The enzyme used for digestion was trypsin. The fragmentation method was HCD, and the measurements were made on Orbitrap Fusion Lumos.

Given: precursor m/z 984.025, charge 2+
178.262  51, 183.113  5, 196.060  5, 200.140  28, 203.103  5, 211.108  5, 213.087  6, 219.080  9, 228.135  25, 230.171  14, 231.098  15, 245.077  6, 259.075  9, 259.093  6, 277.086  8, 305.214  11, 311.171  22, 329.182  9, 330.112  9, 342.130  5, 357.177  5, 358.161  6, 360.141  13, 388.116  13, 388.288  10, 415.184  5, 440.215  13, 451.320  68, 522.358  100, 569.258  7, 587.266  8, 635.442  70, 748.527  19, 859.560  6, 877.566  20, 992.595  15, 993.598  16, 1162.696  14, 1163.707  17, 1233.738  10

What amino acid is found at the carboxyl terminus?
Lysine (K).

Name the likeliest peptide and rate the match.
NLTEEM[Oxidation]AGLDEIIAK[TMTpro] (confidence 0.99)

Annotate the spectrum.
200.14 is a2; 203.10 is int. TE-CO; 211.11 is b2-NH3; 213.09 is int. TE-H2O; 219.08 is int. M[Oxidation]A; 228.14 is b2; 231.10 is int. TE; 245.08 is int. DE; 259.08 is int. EM[Oxidation]-H2O; 259.09 is int. EE; 277.09 is int. EM[Oxidation]; 305.21 is intact tag; 311.17 is b3-H2O; 329.18 is b3; 342.13 is int. TEE-H2O; 357.18 is int. AGLD; 358.16 is int. LDE; 360.14 is int. TEE; 415.18 is int. GLDE; 440.22 is b4-H2O; 451.32 is y1; 522.36 is y2; 569.26 is b5-H2O; 587.27 is b5; 635.44 is y3; 748.53 is y4; 859.56 is y5-H2O; 877.57 is y5; 992.60 is y6; 993.60 is y6 13C; 1162.70 is y8; 1163.71 is y8 13C; 1233.74 is y9

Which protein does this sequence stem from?
Myosin-6 (Myh6, Q02566), residues 979 to 993.

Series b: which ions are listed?
b2, b3 and b5.